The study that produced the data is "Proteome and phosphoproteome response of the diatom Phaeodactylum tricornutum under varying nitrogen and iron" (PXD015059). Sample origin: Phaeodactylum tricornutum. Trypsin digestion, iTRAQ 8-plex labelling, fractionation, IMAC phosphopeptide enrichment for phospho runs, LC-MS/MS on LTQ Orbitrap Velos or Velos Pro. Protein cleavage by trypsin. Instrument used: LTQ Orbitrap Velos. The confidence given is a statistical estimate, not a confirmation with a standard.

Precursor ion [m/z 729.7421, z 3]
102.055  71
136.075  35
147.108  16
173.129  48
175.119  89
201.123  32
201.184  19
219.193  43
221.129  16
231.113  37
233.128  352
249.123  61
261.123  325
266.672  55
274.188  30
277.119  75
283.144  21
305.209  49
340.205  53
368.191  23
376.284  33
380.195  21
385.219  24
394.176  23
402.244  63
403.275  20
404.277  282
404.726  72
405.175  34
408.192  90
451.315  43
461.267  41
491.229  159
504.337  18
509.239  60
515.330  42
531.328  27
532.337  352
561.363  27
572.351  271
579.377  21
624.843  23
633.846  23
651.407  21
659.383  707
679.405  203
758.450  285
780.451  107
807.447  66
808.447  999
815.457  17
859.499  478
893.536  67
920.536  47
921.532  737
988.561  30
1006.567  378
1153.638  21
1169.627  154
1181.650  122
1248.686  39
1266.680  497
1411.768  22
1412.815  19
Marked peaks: y1+ at 175.119; y2+ at 274.188; y3+ at 402.244; y4+ at 515.330; y5+ at 572.351; y6+ at 659.383; y7+ at 758.450; y8+ at 859.499; y9+ at 1006.567; y10+ at 1169.627; y11+ at 1266.680; y11++ at 633.846; b1+ at 404.277; b2+ at 532.337; b3+ at 679.405; b4+ at 808.447; b5+ at 921.532; b7+ at 1181.650; y3-NH3+ at 385.219; y9-H2O+ at 988.561; y11-H2O+ at 1248.686; y11-H2O++ at 624.843; b9-H2O+ at 1411.768; a1+ at 376.284; a2+ at 504.337; a3+ at 651.407; a4+ at 780.451; a5+ at 893.536; internal TV-CO at 173.129; internal TV at 201.123; internal FT-CO at 221.129; internal FT-H2O at 231.113; internal PY-CO at 233.128; internal FT at 249.123; internal PY at 261.123; internal FE at 277.119; internal QFE at 405.175; internal PYF at 408.192; internal PYFT at 509.239; imm. E at 102.055; imm. Y at 136.075
Peptide candidates:
1. (+304.21)-VQFEIPYFTVSGIQVR: near certain, 99%
Molecular formula: C96[13C]7H159N24[15N]O27; Calculated monoisotopic mass: 2186.2042 Da; Error: +0.1 ppm; Organism: Phaeodactylum tricornutum; Neutral mass: 2186.204 Da; Residues whose order the peaks leave open: none